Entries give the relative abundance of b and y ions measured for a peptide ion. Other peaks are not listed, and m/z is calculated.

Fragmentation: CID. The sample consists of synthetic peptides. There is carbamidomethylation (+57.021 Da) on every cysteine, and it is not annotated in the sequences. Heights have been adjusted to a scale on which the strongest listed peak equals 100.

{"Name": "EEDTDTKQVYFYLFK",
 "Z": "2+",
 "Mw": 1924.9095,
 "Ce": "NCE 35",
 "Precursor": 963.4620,
 "ms2": [[294.181, 12, "y2"], [374.119, 3, "b3"], [407.265, 16, "y3"], [410.172, 1, "b7++"], [474.201, 7, "b8++"], [475.167, 4, "b4"], [490.268, 1, "y7++"], [554.297, 10, "y8++"], [570.329, 19, "y4"], [590.194, 7, "b5"], [605.267, 2, "b10++"], [618.345, 3, "y9++"], [668.869, 34, "y10++"], [678.801, 13, "b11++"], [691.242, 12, "b6"], [717.397, 36, "y5"], [726.382, 13, "y11++"], [760.333, 11, "b12++"], [776.906, 62, "y12++"], [816.875, 15, "b13++"], [819.337, 11, "b7"], [834.419, 71, "y13++"], [880.460, 78, "y6"], [890.409, 32, "b14++"], [898.941, 100, "y14++"], [947.395, 15, "b8"], [979.529, 49, "y7"], [1046.464, 19, "b9"], [1107.587, 85, "y8"], [1209.527, 18, "b10"], [1235.682, 36, "y9"], [1336.730, 60, "y10"], [1356.595, 19, "b11"], [1451.757, 21, "y11"], [1519.659, 16, "b12"], [1552.805, 4, "y12"], [1632.743, 23, "b13"], [1667.832, 3, "y13"], [1779.811, 11, "b14"], [1796.874, 7, "y14"]]}

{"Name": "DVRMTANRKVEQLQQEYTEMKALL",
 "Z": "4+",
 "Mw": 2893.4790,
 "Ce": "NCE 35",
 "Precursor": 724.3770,
 "ms2": [[215.103, 1, "b2"], [245.186, 2, "y2"], [288.183, 1, "y5++"], [302.150, 1, "b5++"], [315.496, 1, "b8+++"], [316.223, 1, "y3"], [358.194, 1, "b9+++"], [371.204, 1, "b3"], [391.217, 1, "b10+++"], [394.690, 1, "b7++"], [403.228, 2, "y7++"], [434.231, 1, "b11+++"], [444.318, 6, "y4"], [472.740, 2, "b8++"], [484.760, 3, "y8++"], [502.244, 1, "b4"], [514.612, 2, "b13+++"], [536.788, 2, "b9++"], [549.281, 1, "y9++"], [557.298, 5, "b14+++"], [575.359, 10, "y5"], [586.322, 4, "b10++"], [599.984, 12, "b15+++"], [603.292, 2, "b5"], [613.310, 5, "y10++"], [642.999, 39, "b16+++"], [650.843, 7, "b11++"], [674.329, 11, "b6"], [677.340, 3, "y11++"], [697.353, 41, "b17+++"], [703.045, 6, "y17+++"], [704.401, 13, "y6"], [731.036, 2, "b18+++"], [733.882, 1, "y12++"], [764.739, 3, "y19+++"], [771.414, 12, "b13++"], [774.050, 26, "b19+++"], [788.372, 2, "b7"], [798.421, 2, "y20+++"], [805.449, 23, "y7"], [817.730, 25, "b20+++"], [835.444, 23, "b14++"], [860.428, 11, "b21+++"], [862.432, 2, "y14++"], [884.107, 58, "b22+++"], [894.135, 2, "y22+++"], [899.473, 10, "b15++"], [921.802, 100, "b23+++"], [927.158, 2, "y23+++"], [944.473, 1, "b8"], [963.994, 20, "b16++"], [968.512, 18, "y8"], [1045.526, 7, "b17++"], [1072.568, 1, "b9"], [1097.555, 6, "y9"], [1146.604, 1, "y19++"], [1160.571, 1, "b19++"], [1171.636, 1, "b10"], [1225.613, 4, "y10"], [1262.649, 1, "y21++"], [1290.139, 1, "b21++"], [1300.679, 1, "b11"], [1353.672, 1, "y11"], [1594.815, 1, "y13"]]}

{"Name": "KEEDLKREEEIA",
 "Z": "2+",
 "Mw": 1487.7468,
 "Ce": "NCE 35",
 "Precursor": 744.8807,
 "ms2": [[258.145, 2, "b2"], [332.182, 2, "y3"], [372.200, 1, "b6++"], [387.187, 3, "b3"], [450.251, 2, "b7++"], [461.224, 2, "y4"], [494.277, 1, "y8++"], [502.214, 15, "b4"], [579.293, 8, "b9++"], [590.267, 4, "y5"], [615.298, 13, "b5"], [616.312, 8, "y10++"], [643.815, 38, "b10++"], [680.833, 12, "y11++"], [700.357, 100, "b11++"], [874.463, 10, "y7"], [899.495, 6, "b7"], [987.547, 21, "y8"], [1028.537, 7, "b8"], [1102.574, 8, "y9"], [1157.580, 4, "b9"], [1231.616, 8, "y10"], [1286.622, 3, "b10"], [1360.659, 8, "y11"]]}

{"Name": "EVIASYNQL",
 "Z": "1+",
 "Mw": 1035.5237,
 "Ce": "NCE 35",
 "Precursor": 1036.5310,
 "ms2": [[342.202, 1, "b3"], [374.203, 10, "y3"], [413.239, 5, "b4"], [500.271, 2, "b5"], [537.267, 20, "y4"], [624.299, 26, "y5"], [663.335, 13, "b6"], [695.336, 28, "y6"], [777.378, 16, "b7"], [808.420, 67, "y7"], [905.436, 100, "b8"], [907.488, 2, "y8"]]}

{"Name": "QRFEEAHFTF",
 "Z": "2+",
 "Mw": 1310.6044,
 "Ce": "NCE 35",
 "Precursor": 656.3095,
 "ms2": [[267.134, 13, "y2"], [285.167, 6, "b2"], [376.174, 8, "y6++"], [381.182, 1, "b6++"], [414.202, 7, "y3"], [432.235, 2, "b3"], [440.695, 10, "y7++"], [449.712, 71, "b7++"], [514.230, 17, "y8++"], [523.246, 85, "b8++"], [551.261, 33, "y4"], [561.278, 9, "b4"], [573.770, 100, "b9++"], [592.280, 8, "y9++"], [622.298, 20, "y5"], [690.321, 20, "b5"], [751.341, 5, "y6"], [761.358, 24, "b6"], [880.384, 5, "y7"], [898.417, 29, "b7"], [1027.452, 4, "y8"], [1045.485, 22, "b8"], [1146.533, 12, "b9"], [1183.553, 1, "y9"]]}

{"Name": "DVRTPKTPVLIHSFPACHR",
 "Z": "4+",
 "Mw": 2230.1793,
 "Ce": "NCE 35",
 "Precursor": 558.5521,
 "ms2": [[158.074, 1, "y3+++"], [175.119, 8, "y1"], [186.106, 2, "b3++"], [214.104, 1, "y5+++"], [215.103, 3, "b2"], [233.138, 2, "b6+++"], [263.127, 2, "y6+++"], [272.126, 3, "y4++"], [285.156, 2, "b5++"], [299.171, 1, "b8+++"], [312.178, 4, "y2"], [320.653, 30, "y5++"], [332.194, 1, "b9+++"], [337.824, 3, "y8+++"], [349.203, 7, "b6++"], [369.889, 4, "b10+++"], [371.204, 4, "b3"], [394.187, 10, "y6++"], [399.727, 19, "b7++"], [413.213, 3, "y10+++"], [437.703, 7, "y7++"], [446.236, 7, "y11+++"], [472.209, 25, "y3"], [472.251, 25, "b4"], [478.587, 29, "y12+++"], [482.281, 34, "b13+++"], [512.270, 43, "y13+++"], [531.303, 38, "b14+++"], [543.246, 41, "y4"], [554.330, 1, "b10++"], [562.775, 3, "y9++"], [563.654, 5, "b15+++"], [569.304, 20, "b5"], [587.319, 12, "y15+++"], [587.333, 12, "b16+++"], [610.872, 23, "b11++"], [619.317, 24, "y10++"], [640.298, 100, "y5"], [640.677, 100, "b17+++"], [668.851, 36, "y11++"], [673.035, 34, "y17+++"], [679.401, 15, "b12++"], [686.363, 9, "b18+++"], [697.399, 59, "b6"], [706.058, 7, "y18+++"], [717.377, 58, "y12++"], [722.917, 10, "b13++"], [767.901, 17, "y13++"], [787.367, 21, "y6"], [796.451, 19, "b14++"], [798.447, 13, "b7"], [831.948, 1, "y14++"], [874.399, 14, "y7"], [880.475, 1, "y15++"], [880.496, 1, "b16++"], [895.500, 2, "b8"], [960.512, 3, "b17++"], [994.568, 1, "b9"], [1011.458, 3, "y8"], [1107.652, 1, "b10"], [1124.542, 1, "y9"], [1220.736, 1, "b11"], [1237.626, 1, "y10"]]}

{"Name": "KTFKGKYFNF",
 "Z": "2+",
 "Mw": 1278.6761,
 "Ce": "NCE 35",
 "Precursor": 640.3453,
 "ms2": [[230.150, 3, "b2"], [280.129, 6, "y2"], [281.671, 1, "b5++"], [377.218, 2, "b3"], [388.192, 9, "y6++"], [427.198, 3, "y3"], [427.250, 3, "b7++"], [452.240, 5, "y7++"], [505.313, 15, "b4"], [525.774, 8, "y8++"], [557.806, 100, "b9++"], [562.335, 3, "b5"], [576.298, 49, "y9++"], [590.261, 9, "y4"], [690.430, 8, "b6"], [718.356, 3, "y5"], [775.377, 22, "y6"], [853.493, 5, "b7"], [903.472, 9, "y7"], [1000.561, 11, "b8"], [1050.541, 16, "y8"], [1114.604, 2, "b9"], [1151.588, 13, "y9"]]}